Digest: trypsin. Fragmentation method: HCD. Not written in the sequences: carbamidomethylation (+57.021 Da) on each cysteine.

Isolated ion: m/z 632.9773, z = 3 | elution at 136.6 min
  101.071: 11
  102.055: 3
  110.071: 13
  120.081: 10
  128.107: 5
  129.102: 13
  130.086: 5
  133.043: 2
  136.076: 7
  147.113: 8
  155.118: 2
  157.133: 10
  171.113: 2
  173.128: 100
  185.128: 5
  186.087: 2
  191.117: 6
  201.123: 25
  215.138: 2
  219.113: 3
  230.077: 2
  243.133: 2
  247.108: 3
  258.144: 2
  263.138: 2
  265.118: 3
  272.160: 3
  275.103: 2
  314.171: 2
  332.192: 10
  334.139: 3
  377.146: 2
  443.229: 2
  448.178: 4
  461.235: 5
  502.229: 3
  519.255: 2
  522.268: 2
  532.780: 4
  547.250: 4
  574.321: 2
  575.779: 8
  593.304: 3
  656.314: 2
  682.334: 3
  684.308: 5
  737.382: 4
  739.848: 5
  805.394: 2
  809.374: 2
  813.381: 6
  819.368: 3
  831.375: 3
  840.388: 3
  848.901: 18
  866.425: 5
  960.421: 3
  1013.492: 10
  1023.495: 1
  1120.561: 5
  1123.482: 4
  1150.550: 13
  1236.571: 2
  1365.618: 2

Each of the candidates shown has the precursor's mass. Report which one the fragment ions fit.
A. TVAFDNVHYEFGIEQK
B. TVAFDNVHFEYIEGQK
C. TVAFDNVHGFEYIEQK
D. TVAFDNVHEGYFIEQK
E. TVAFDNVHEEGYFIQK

Answer: B
A count of matched b and y ions gives 11 for A, 15 for B, 10 for C, 10 for D and 10 for E.

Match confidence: 99%
Fragment matches: immonium Q at 101.071, immonium E at 102.055, immonium H at 110.071, immonium F at 120.081, y1-18 at 129.102, y1-17 at 130.086, immonium Y at 136.076, y1 at 147.113, int VA at 171.113, a2 at 173.128, int GQ at 186.087, int AF-28 at 191.117, b2 at 201.123, int IE-28 at 215.138, int AF at 219.113, int DN at 230.077, int IE at 243.133, y2-17 at 258.144, b3 at 272.160, y3 at 332.192, int AFD at 334.139, int FDN at 377.146, y4-18 at 443.229, y4 at 461.235, y5 at 574.321, y9^2 at 575.779, y11^2 at 682.334, y6 at 737.382, y12^2 at 739.848, y13^2 at 813.381, y14-17^2 at 840.388, y14^2 at 848.901, y7 at 866.425, y8 at 1013.492, y9 at 1150.550